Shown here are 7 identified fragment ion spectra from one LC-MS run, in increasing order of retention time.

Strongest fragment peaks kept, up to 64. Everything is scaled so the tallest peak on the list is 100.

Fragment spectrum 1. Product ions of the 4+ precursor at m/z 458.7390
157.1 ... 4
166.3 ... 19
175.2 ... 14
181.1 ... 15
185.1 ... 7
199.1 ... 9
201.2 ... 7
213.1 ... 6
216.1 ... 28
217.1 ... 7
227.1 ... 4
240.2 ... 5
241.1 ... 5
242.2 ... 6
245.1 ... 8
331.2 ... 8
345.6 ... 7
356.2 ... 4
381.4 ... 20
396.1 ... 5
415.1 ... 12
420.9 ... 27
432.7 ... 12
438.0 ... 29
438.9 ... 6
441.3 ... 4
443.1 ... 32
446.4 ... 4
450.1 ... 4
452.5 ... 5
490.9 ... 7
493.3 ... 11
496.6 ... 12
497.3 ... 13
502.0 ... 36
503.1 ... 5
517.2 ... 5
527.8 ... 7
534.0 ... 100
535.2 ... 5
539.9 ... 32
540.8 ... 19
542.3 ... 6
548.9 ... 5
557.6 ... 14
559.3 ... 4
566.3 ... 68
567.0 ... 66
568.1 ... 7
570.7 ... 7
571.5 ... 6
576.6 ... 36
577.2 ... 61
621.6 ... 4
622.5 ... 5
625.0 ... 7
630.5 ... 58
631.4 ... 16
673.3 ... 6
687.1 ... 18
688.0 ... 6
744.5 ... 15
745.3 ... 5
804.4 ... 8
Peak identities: y1 +R = 175.2, y2 +R = 331.2, y2++ = 166.3, y4 +VE = 559.3, y6++ +AM = 381.4, y7++ +L = 438.0, y8++ +Q = 502.0, y9++ +E = 566.3, y10++ +K = 630.5, y10+++ = 420.9, y12+++ +DL = 496.6, y13+++ +E = 539.9, b2 +SQ = 216.1, y4-NH3 = 542.3, b2-NH3 = 199.1, y11++ or b12++ = 687.1, y12++ or y6-NH3 = 744.5
Putative IDs:
1. SQEDLKEQLAMVERR (prob. 99%)
Calculated monoisotopic mass: 1830.9258 Da
Backbone bonds with an ion: 10 of 14
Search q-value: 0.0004
Measured neutral mass: 1830.927 Da

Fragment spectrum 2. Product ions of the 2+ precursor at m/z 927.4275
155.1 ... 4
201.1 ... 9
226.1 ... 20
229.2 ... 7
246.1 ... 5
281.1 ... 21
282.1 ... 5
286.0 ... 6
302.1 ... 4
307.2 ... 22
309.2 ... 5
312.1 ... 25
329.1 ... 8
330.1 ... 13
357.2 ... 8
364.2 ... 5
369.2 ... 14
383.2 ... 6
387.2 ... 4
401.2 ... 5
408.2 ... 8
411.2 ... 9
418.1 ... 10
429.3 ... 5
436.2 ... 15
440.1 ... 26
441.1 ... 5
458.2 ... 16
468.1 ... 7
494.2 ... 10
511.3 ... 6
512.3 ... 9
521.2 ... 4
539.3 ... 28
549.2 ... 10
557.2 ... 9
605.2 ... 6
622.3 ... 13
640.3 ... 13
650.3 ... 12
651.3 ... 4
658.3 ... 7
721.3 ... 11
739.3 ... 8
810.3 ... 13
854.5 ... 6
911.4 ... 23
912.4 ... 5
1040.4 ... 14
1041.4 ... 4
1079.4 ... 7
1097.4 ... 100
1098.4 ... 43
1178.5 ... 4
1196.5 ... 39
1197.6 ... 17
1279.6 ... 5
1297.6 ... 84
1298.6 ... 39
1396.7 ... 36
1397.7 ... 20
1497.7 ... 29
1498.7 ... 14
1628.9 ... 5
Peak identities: y2 +C(cam)K = 307.2, y3 +E = 436.2, y5 +TL = 650.3, y6 +C(cam) = 810.3, y7 +T = 911.4, y8 +E = 1040.4, y8++ = 521.2, y9 +G = 1097.4, y10 +V = 1196.5, y11 +T = 1297.6, y12 +V = 1396.7, y13 +T = 1497.7, b3 +AGP = 226.1, b4 +M = 357.2, b5 +T = 458.2, b6 +V = 557.2, b7 +T = 658.3, y3-H2O = 418.1, y9-H2O = 1079.4, y10-H2O = 1178.5, y11-H2O = 1279.6, b5-H2O = 440.1, b6-H2O = 539.3, b7-H2O = 640.3, b8-H2O = 739.3, a4 = 329.1, y4 or y9++ = 549.2, b5-H2O iso1 = 441.1, y5 iso1 = 651.3, y7 iso1 = 912.4, y8 iso1 = 1041.4, y9 iso1 = 1098.4, y10 iso1 = 1197.6, y11 iso1 = 1298.6, y12 iso1 = 1397.7, y13 iso1 = 1498.7
Putative IDs:
1. AGPMTVTVGETC(cam)TLEC(cam)K (prob. 99%)
Calculated monoisotopic mass: 1852.8369 Da
Backbone bonds with an ion: 12 of 16
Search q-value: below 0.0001
Organism: Homo sapiens
Measured neutral mass: 1852.840 Da

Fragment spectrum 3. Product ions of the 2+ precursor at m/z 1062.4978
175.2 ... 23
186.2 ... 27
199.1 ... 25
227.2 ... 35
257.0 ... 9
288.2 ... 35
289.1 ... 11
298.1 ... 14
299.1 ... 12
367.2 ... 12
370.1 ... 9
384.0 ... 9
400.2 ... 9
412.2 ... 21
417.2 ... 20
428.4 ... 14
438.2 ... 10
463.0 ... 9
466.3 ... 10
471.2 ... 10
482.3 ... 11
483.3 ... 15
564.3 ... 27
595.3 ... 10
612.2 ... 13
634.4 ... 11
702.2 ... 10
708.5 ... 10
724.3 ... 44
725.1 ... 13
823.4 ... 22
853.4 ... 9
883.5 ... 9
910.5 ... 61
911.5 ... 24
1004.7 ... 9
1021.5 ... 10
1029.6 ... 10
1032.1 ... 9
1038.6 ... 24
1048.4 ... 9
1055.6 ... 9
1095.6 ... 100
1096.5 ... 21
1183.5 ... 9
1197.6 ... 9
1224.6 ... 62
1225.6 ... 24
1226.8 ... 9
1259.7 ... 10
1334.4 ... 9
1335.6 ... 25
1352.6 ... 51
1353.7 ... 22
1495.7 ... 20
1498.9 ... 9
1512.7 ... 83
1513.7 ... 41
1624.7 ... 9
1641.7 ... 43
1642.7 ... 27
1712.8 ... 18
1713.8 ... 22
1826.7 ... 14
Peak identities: y1 +R = 175.2, y2 +I = 288.2, y3 +E = 417.2, y4 +F = 564.3, y5 +C(cam) = 724.3, y6 +V = 823.4, y7 +S = 910.5, y8 +Q = 1038.6, y9 +G = 1095.6, y10 +E = 1224.6, y11 +Q = 1352.6, y12 +C(cam) = 1512.7, y13 +E = 1641.7, y14 +A = 1712.8, y15 +N = 1826.7, b2 +LL = 227.2, b4 +AN = 412.2, b5 +A = 483.3, b6 +E = 612.2, b9 +C(cam)QE = 1029.6, y3-NH3 = 400.2, y8-NH3 = 1021.5, y11-NH3 = 1335.6, y12-NH3 = 1495.7, y13-NH3 = 1624.7, b5-NH3 = 466.3, b6-NH3 = 595.3, b8-NH3 = 883.5, a2 = 199.1, y7 iso1 = 911.5, y9 iso1 = 1096.5, y10 iso1 = 1225.6, y11 iso1 = 1353.7, y12 iso1 = 1513.7, y13 iso1 = 1642.7, y14 iso1 = 1713.8
Putative IDs:
1. LLANAEC(cam)QEGQSVC(cam)FEIR (prob. 99%)
Calculated monoisotopic mass: 2122.9776 Da
Backbone bonds with an ion: 16 of 17
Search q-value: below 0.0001
Organism: Homo sapiens
Measured neutral mass: 2122.981 Da

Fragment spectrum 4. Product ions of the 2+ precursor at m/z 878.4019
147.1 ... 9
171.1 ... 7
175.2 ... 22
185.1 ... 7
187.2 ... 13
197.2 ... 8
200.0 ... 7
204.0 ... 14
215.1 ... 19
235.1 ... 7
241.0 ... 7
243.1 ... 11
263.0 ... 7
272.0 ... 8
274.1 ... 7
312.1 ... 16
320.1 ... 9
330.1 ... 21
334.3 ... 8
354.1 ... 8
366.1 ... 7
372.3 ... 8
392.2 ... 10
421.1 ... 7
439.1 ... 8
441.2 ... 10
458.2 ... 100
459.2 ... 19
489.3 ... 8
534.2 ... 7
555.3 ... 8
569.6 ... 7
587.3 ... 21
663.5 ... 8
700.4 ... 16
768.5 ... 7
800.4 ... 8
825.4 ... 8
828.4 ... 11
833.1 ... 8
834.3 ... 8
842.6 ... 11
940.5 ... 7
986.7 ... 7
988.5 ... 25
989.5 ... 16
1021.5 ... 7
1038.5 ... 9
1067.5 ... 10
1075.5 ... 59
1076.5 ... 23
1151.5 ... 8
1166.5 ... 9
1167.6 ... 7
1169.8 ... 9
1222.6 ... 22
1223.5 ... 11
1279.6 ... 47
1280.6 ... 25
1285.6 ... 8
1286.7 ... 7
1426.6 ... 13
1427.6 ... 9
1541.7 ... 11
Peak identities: y1 +R = 175.2, y4 +PGE = 458.2, y5 +E = 587.3, y6 +L = 700.4, y7 +Q = 828.4, y8 +C(cam) = 988.5, y9 +S = 1075.5, y10 +F = 1222.6, y11 +G = 1279.6, y12 +F = 1426.6, y13 +D = 1541.7, b2 +LT = 215.1, b3 +D = 330.1, b5 +FG = 534.2, b7 +FS = 768.5, y4-NH3 = 441.2, b2-H2O = 197.2, b3-H2O = 312.1, b9-H2O = 1038.5, b10-H2O = 1151.5, a2 = 187.2, y8 iso1 = 989.5, y9 iso1 = 1076.5, y10 iso1 = 1223.5, y11 iso1 = 1280.6, y12 iso1 = 1427.6
Putative IDs:
1. LTDFGFSC(cam)QLEPGER (prob. 99%)
Calculated monoisotopic mass: 1754.7934 Da
Backbone bonds with an ion: 11 of 14
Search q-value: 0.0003
Organism: Homo sapiens
Measured neutral mass: 1754.789 Da

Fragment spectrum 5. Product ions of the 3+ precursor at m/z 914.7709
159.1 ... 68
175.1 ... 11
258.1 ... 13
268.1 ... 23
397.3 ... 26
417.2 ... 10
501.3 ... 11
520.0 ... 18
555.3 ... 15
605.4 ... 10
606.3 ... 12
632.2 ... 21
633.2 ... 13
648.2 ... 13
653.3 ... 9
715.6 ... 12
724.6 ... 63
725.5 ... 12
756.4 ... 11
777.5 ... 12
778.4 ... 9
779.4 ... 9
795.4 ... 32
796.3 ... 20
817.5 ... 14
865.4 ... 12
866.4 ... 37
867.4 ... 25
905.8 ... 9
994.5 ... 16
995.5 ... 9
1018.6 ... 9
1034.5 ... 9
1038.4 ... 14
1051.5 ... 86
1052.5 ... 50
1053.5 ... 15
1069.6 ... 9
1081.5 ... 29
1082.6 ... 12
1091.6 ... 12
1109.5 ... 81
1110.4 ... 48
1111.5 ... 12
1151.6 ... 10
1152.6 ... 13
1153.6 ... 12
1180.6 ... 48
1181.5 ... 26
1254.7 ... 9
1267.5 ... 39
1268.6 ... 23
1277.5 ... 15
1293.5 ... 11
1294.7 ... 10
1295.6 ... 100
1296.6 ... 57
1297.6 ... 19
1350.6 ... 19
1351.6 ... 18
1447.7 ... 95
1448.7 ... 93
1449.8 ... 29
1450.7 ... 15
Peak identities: y1 +R = 175.1, y3 +LE = 417.2, y5 +SQ = 632.2, y6 +Y = 795.4, y7 +A = 866.4, y8 +Q = 994.5, y9 +G = 1051.5, y10 +E = 1180.6, y11 +L = 1293.5, y12 +G = 1350.6, y13 +P = 1447.7, y13++ = 724.6, y14++ +W = 817.5, b6 = 756.4, b10 = 1038.4, b10++ = 520.0, b11 +A = 1109.5, b11++ = 555.3, b12 +W = 1295.6, b12++ = 648.2, y9-NH3 = 1034.5, b12-H2O = 1277.5, a11 = 1081.5, imm(W) = 159.1, y7 iso1 = 867.4, y8 iso1 = 995.5, y9 iso1 = 1052.5, b11 iso1 = 1110.4, y10 iso1 = 1181.5, y11 iso1 = 1294.7, b12 iso1 = 1296.6, y12 iso1 = 1351.6, y13 iso1 = 1448.7
Putative IDs:
1. EDERPEGPGAAWPGLEGQAYSQLER (prob. 90%)
Calculated monoisotopic mass: 2741.2681 Da
Backbone bonds with an ion: 14 of 24
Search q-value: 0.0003
Organism: Homo sapiens
Measured neutral mass: 2741.291 Da

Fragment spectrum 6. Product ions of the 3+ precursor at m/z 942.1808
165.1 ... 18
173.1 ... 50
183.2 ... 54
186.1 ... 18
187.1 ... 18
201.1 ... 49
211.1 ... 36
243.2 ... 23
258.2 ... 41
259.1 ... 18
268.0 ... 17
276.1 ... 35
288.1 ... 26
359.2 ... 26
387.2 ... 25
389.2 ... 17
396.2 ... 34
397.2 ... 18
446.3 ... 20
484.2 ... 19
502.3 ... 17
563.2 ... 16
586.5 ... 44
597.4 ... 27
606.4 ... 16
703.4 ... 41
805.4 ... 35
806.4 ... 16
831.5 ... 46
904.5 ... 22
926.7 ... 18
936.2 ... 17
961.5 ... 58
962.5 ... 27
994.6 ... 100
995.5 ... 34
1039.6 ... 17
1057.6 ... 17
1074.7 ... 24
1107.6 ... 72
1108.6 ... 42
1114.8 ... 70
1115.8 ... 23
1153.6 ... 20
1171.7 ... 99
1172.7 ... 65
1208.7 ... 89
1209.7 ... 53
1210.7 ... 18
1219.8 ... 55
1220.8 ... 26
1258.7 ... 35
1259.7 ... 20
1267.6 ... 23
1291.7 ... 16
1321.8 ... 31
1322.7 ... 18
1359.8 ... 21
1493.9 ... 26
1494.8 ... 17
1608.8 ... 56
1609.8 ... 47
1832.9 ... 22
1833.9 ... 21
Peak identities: y3 +VIK = 359.2, y4 +S = 446.3, y8 = 805.4, y9 +V = 904.5, y10 +G = 961.5, y11 +L = 1074.7, y12 +P = 1171.7, y12++ = 586.5, y13 +S = 1258.7, y14 +T = 1359.8, y19 = 1832.9, y23++ = 1114.8, y25++ +PL = 1219.8, b2 +SL = 201.1, b3 +G = 258.2, b4 +E = 387.2, b5 +P = 484.2, b6 +L = 597.4, y2-NH3 = 243.2, y12-H2O = 1153.6, b2-H2O = 183.2, a2 = 173.1, y11-NH3 or y22-NH3++ = 1057.6, precursor-H2O+++ = 936.2, y8 iso1 = 806.4, y10 iso1 = 962.5, y12 iso1 = 1172.7, y13 iso1 = 1259.7, y19 iso1 = 1833.9
Putative IDs:
1. SLGEPLPIGKPASSMTSPLGVNSSASVIK (prob. 99%)
Calculated monoisotopic mass: 2823.5052 Da
Backbone bonds with an ion: 15 of 28
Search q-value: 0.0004
Organism: Homo sapiens
Measured neutral mass: 2823.521 Da

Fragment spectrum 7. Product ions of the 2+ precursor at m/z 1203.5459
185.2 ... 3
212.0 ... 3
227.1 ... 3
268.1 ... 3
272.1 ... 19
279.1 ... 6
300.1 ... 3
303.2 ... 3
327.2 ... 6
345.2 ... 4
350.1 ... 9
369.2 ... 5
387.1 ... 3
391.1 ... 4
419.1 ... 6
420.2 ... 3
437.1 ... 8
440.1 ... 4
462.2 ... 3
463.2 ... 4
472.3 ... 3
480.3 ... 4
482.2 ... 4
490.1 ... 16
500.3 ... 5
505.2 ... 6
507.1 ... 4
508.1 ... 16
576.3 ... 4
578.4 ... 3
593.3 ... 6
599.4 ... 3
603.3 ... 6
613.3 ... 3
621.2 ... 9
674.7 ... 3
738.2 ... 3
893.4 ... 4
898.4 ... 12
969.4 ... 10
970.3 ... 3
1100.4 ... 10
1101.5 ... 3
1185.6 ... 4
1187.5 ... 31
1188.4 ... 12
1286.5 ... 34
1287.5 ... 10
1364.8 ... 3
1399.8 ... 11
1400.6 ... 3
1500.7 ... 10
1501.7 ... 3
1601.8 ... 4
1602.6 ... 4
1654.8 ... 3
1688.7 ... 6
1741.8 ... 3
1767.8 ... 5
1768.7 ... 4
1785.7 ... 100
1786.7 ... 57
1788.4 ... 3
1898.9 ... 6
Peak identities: y4 = 420.2, y5 +S = 507.1, y6 +A = 578.4, y7 +C(cam) = 738.2, y8 +C(cam) = 898.4, y9 +A = 969.4, y10 +M = 1100.4, y11 +S = 1187.5, y12 +V = 1286.5, y13 +I = 1399.8, y14 +T = 1500.7, y15 +T = 1601.8, y16 +S = 1688.7, y17 +P = 1785.7, y17++ = 893.4, y18 +L = 1898.9, b4 = 437.1, b5 +A = 508.1, b6 +L = 621.2, y3-H2O = 345.2, y17-H2O = 1767.8, b4-H2O = 419.1, b5-H2O = 490.1, b6-H2O = 603.3, a5 = 480.3, a6 = 593.3, y9 iso1 = 970.3, y10 iso1 = 1101.5, y11 iso1 = 1188.4, y12 iso1 = 1287.5, y13 iso1 = 1400.6, y14 iso1 = 1501.7, y15 iso1 = 1602.6, y17 iso1 = 1786.7
Putative IDs:
1. SAYDALPSTTIVSMAC(cam)C(cam)ASGSTR (prob. 99%)
Calculated monoisotopic mass: 2405.0661 Da
Backbone bonds with an ion: 16 of 22
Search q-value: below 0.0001
Organism: Homo sapiens
Measured neutral mass: 2405.077 Da

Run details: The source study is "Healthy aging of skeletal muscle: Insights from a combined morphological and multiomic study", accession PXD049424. The sample derives from Homo sapiens. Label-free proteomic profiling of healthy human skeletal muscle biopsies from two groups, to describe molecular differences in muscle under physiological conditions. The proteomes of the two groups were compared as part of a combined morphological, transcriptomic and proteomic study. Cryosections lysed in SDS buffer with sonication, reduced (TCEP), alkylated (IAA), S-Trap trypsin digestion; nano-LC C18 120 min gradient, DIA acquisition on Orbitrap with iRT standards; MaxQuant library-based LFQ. Conditions of this sample: material: skeletal muscle biopsy; clinical group: healthy (no neuromuscular disorder); extract: whole tissue protein lysate, tryptic digest. Proteolysis: trypsin. Instrument: Orbitrap Fusion Lumos, HCD. Fragment tolerance: 0.5 m/z.